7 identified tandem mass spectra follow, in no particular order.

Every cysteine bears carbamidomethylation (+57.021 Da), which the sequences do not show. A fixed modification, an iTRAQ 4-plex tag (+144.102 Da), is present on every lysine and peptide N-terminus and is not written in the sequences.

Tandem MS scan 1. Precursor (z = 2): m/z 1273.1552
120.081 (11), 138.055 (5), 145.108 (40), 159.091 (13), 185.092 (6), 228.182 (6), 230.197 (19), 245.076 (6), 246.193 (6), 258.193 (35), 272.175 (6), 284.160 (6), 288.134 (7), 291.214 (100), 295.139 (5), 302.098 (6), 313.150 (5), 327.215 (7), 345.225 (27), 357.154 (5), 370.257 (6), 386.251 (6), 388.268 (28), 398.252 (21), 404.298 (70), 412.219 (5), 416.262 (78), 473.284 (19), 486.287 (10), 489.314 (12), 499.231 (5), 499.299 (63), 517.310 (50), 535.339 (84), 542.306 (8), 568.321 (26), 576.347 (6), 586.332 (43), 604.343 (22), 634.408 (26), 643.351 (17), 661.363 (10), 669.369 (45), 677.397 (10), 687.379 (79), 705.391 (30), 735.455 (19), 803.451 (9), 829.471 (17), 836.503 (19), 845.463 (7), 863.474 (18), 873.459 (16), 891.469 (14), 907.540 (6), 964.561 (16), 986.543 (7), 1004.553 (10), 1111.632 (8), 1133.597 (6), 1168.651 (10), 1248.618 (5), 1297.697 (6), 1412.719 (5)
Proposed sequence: LSATSTWLEDEGFGATTVMLK (confidence 0.99)
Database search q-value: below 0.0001
Fragment annotation:
120.08	F immonium
145.11	intact tag
159.09	W immonium
230.20	a1
245.08	int ED
258.19	b1
288.13	int TW
291.21	y1
302.10	int DEG
327.22	b2-H2O
345.23	b2
388.27	a3
398.25	b3-H2O
404.30	y2
416.26	b3
489.31	a4
499.30	b4-H2O
517.31	b4
535.34	y3
576.35	a5
586.33	b5-H2O
604.34	b5
634.41	y4
677.40	a6
687.38	b6-H2O
705.39	b6
735.46	y5
836.50	y6
863.47	a7
873.46	b7-H2O
891.47	b7
907.54	y7
964.56	y8
986.54	b8-H2O
1004.55	b8
1111.63	y9
1133.60	b9
1168.65	y10
1248.62	b10
1297.70	y11
1412.72	y12

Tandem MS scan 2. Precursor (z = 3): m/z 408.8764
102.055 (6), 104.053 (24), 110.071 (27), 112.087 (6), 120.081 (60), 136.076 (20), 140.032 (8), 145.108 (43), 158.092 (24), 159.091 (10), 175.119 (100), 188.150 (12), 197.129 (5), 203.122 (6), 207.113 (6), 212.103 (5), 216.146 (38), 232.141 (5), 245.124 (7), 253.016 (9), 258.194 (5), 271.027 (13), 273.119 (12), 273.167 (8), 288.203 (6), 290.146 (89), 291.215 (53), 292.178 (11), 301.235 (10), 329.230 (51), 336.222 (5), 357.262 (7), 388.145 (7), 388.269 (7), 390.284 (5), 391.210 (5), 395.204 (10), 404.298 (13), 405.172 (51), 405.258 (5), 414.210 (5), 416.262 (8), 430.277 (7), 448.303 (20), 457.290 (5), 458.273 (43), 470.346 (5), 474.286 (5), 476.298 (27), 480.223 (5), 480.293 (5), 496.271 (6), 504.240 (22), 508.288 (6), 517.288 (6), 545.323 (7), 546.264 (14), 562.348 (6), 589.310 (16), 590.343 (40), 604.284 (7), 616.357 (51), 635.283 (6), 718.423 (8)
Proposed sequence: ALFNMVDDR (confidence 0.99)
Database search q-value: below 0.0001
Fragment annotation:
104.05	M immonium
112.09	R-NH3 immonium
120.08	F immonium
145.11	intact tag
158.09	y1-NH3
175.12	y1
188.15	a1
216.15	b1
273.12	y2-NH3
290.15	y2
301.24	a2
329.23	b2
388.15	y3-NH3
405.17	y3
448.30	a3
476.30	b3
504.24	y4
562.35	a4
590.34	b4
635.28	y5

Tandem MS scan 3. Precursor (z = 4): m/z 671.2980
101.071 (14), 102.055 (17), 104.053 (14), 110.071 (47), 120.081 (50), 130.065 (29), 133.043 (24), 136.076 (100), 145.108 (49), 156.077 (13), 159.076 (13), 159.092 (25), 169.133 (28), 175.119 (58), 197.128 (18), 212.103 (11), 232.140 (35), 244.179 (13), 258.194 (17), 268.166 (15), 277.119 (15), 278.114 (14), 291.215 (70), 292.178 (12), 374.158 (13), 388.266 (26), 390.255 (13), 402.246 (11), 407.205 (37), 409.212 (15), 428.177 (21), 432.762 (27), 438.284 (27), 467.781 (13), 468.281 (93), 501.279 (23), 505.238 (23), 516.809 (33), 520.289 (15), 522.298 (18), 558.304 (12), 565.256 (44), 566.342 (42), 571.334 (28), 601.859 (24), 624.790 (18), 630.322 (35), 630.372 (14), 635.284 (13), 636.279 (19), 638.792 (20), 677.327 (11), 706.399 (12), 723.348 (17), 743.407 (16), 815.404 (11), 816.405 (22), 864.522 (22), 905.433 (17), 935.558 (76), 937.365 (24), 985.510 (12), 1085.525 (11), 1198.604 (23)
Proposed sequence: SYQAEHGPDFPWSVGEDMSADGR (confidence 0.90)
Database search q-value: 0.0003
Fragment annotation:
101.07	Q immonium
102.06	E immonium
104.05	M immonium
110.07	H immonium
120.08	F immonium
136.08	Y immonium
145.11	intact tag
159.09	W immonium
175.12	y1
232.14	b1
505.24	y5
565.26	b9++
636.28	y6
638.79	b10++
723.35	b5
937.37	y9

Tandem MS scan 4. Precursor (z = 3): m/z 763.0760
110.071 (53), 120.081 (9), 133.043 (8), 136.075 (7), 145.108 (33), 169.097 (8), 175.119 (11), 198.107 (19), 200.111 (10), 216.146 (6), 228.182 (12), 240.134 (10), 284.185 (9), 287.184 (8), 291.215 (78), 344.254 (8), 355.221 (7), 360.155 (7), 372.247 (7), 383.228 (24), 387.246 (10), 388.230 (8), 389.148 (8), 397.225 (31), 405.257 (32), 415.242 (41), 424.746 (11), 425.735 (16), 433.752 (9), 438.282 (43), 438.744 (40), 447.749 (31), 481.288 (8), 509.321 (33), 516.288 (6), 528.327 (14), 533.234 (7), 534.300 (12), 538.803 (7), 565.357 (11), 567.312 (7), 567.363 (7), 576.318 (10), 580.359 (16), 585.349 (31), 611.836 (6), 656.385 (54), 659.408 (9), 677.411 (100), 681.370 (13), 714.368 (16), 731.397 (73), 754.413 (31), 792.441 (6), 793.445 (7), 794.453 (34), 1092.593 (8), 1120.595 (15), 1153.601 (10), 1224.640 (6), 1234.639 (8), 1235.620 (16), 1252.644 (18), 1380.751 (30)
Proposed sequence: AAQIGAHTLSGACLDPAAFK (confidence 0.99)
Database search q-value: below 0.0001
Fragment annotation:
110.07	H immonium
120.08	F immonium
133.04	C(cam) immonium
145.11	intact tag
169.10	int PA
216.15	b1
240.13	int PAA
287.18	b2
291.22	y1
387.25	a3
389.15	int CLD
397.23	b7++
415.24	b3
438.28	y2
438.74	b8-H2O++
447.75	b8++
509.32	y3
528.33	b4
538.80	b10-H2O++
567.31	b11-H2O++
576.32	b11++
580.36	y4
585.35	b5
611.84	b12++
656.39	b6
677.41	y5
792.44	y6
793.45	b7

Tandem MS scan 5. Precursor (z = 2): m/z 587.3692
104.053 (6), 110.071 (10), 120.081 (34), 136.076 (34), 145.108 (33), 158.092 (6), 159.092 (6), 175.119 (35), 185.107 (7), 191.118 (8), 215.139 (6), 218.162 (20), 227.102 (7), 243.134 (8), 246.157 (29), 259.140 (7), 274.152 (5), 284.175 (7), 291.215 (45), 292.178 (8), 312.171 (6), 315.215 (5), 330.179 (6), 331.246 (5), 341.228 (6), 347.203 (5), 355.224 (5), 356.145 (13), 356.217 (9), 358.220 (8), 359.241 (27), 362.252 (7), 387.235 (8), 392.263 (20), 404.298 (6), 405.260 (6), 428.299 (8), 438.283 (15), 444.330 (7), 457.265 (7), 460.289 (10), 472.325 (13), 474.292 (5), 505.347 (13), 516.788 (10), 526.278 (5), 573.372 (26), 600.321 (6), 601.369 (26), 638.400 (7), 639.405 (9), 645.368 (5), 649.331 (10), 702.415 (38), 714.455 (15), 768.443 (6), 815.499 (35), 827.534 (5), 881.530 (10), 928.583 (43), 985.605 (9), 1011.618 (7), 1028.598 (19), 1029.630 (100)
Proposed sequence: TLIEILATR (confidence 0.99)
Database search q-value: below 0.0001
Fragment annotation:
145.11	intact tag
158.09	y1-NH3
175.12	y1
218.16	a1
246.16	b1
259.14	y2-NH3
330.18	y3-NH3
331.25	a2
341.23	b2-H2O
347.20	y3
356.22	int LIE
359.24	b2
444.33	a3
460.29	y4
472.33	b3
573.37	y5
601.37	b4
702.42	y6
714.46	b5
815.50	y7
827.53	b6
928.58	y8

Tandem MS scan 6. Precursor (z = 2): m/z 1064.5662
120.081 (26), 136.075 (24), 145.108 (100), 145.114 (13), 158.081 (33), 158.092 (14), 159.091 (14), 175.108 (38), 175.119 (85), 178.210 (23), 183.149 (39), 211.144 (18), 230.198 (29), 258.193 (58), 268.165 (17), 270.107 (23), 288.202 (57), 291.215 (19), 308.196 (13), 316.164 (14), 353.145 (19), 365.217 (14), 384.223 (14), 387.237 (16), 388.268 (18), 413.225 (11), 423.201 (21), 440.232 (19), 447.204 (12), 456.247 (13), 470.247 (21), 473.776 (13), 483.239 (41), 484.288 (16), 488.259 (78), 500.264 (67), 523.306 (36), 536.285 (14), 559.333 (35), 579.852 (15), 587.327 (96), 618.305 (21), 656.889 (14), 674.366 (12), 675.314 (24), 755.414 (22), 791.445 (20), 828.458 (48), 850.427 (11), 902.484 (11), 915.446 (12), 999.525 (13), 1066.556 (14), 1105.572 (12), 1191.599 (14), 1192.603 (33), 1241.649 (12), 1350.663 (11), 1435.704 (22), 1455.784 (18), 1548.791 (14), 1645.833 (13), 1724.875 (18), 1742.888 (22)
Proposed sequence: IEPPLGWSFEPTNVELR (confidence 0.90)
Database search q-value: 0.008
Fragment annotation:
120.08	F immonium
145.11	intact tag
158.09	y1-NH3
159.09	W immonium
175.12	y1
230.20	a1
258.19	b1
268.17	int PLG
288.20	y2
308.20	int PPL
365.22	int PPLG
387.24	b2
456.25	int NVEL
470.25	y8-H2O++
484.29	b3
828.46	y7
1191.60	y10
1724.88	y15-NH3

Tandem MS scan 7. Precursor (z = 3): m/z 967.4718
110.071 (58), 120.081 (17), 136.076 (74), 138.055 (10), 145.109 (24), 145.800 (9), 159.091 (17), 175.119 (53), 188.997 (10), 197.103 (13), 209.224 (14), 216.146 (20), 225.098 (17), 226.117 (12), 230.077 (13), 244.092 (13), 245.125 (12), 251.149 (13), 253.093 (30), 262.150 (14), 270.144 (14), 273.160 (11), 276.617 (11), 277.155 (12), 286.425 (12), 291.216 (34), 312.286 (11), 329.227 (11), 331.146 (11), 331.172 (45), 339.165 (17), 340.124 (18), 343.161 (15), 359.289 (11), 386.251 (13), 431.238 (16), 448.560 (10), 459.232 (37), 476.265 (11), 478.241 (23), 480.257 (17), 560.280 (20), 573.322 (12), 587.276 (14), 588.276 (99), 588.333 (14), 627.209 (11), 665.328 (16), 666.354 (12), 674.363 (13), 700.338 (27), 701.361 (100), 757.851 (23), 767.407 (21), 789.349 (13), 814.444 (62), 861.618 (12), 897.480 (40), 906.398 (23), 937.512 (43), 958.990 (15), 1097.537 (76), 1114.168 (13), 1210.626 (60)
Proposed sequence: ADQELLM(ox)YSHDNIICGITSVAFSR (confidence 0.99)
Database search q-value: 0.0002
Fragment annotation:
110.07	H immonium
120.08	F immonium
136.08	Y immonium
145.11	intact tag
175.12	y1
197.10	int SH-CO
216.15	b1
225.10	int SH
230.08	int DN
244.09	int DQ
245.13	y2-NH3
253.09	int HD
262.15	y2
331.15	int ICG
331.17	b2
340.12	int SHD
343.16	int DNI
431.24	a3
459.23	b3
480.26	y4
560.28	a4
588.28	b4
666.35	y6
701.36	b5
767.41	y7
789.35	b12++
814.44	b6
897.48	b7-CH4SO
937.51	y9
1097.54	y10
1210.63	y11

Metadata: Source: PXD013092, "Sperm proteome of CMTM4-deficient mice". The origin of the sample is Mus musculus. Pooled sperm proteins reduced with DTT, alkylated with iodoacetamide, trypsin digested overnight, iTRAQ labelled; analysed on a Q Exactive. Sample conditions: material: sperm; itraq mix: Cmtm4 knockout and wild type. The proteins had been digested by trypsin. These spectra were measured on Q Exactive.